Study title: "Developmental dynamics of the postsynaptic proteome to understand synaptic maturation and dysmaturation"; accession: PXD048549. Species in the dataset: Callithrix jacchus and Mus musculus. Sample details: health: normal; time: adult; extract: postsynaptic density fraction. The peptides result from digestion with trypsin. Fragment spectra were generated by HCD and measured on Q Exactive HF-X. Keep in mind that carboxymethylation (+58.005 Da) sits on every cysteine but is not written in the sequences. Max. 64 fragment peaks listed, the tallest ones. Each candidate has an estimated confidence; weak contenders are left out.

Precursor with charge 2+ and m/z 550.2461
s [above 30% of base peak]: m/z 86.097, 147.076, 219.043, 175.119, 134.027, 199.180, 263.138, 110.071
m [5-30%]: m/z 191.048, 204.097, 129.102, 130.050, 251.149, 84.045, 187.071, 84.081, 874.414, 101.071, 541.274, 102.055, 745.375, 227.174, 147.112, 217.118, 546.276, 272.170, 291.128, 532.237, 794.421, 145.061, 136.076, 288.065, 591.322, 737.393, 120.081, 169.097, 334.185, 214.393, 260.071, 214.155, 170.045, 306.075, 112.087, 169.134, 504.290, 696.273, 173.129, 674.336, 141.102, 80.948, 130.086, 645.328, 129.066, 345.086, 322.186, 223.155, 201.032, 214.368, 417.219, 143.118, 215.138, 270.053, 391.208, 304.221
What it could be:
1. CGSGPVHISGQ	99%
Modified residues: only the fixed ones
Molecular formula: C44H70N14O17S
Mass error: +1.1 ppm
Bonds covered: 8 of 10
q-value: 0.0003
Neutral mass: 1098.478 Da
Peptide ends: one end was not made by the enzyme
Assignments: 84.045 (imm. Q-17) | 86.097 (imm. L/I) | 101.071 (imm. Q) | 110.071 (imm. H) | 129.066 (y(1)-18) | 130.050 (y(1)-17) | 134.027 (a(1)) | 145.061 (int GS) | 147.076 (y(1)) | 187.071 (y(2)-17) | 191.048 (a(2)) | 201.032 (b(2)-18) | 204.097 (y(2)) | 219.043 (b(2)) | 223.155 (int HI-28) | 251.149 (int HI) | 288.065 (b(3)-18) | 291.128 (y(3)) | 306.075 (b(3)) | 334.185 (int PVH) | 345.086 (b(4)-18) | 391.208 (int GPVH) | 541.274 (y(5)) | 591.322 (int PVHISG) | 696.273 (b(7)) | 737.393 (y(7)) | 794.421 (y(8))